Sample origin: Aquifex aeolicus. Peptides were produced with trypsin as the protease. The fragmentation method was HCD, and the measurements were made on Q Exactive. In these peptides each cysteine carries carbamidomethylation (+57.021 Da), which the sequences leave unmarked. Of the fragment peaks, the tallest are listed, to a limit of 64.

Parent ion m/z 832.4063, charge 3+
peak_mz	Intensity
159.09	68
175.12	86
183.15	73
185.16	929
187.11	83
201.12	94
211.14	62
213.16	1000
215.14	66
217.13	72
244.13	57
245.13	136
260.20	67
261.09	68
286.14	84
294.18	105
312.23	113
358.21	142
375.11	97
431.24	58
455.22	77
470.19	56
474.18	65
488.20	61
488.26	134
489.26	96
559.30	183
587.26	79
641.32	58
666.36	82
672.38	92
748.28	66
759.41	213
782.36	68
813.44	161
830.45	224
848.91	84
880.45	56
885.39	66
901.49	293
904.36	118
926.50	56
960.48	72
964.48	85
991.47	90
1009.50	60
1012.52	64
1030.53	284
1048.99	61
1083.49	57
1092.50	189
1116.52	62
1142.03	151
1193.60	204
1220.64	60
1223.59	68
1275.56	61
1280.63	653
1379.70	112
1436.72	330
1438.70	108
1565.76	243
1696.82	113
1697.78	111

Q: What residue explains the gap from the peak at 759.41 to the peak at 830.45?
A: The gap comes to 71.04. The residue that fits is alanine (A), residue mass 71.04.

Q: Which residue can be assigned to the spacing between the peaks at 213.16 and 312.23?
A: The gap comes to 99.07. The residue that fits is valine (V), residue mass 99.07.

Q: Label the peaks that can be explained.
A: 294.18 [y2], 431.24 [y3], 488.26 [y4], 559.30 [y5], 672.38 [y6], 759.41 [y7], 830.45 [y8], 901.49 [y9], 1030.53 [y10], 1193.60 [y11], 1280.63 [y12], 1379.70 [y13], 1436.72 [y14], 1565.76 [y15], 1696.82 [y16], 848.91 [y16++], 991.47 [y19++], 1048.99 [y20++], 1092.50 [y21++], 1142.03 [y22++], 213.16 [b2], 312.23 [b3], 1116.52 [b11], 813.44 [y8-NH3], 1012.52 [y10-H2O], 1083.49 [y21-H2O++], 185.16 [a2], 187.11 [int VS], 201.12 [int SL], 244.13 [int GVS], 261.09 [int ME], 286.14 [int GDL], 375.11 [int SDGD]

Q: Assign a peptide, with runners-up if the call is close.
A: VLVSDGDLMEGVSYEAASLAGHFK
Reliability: 0.99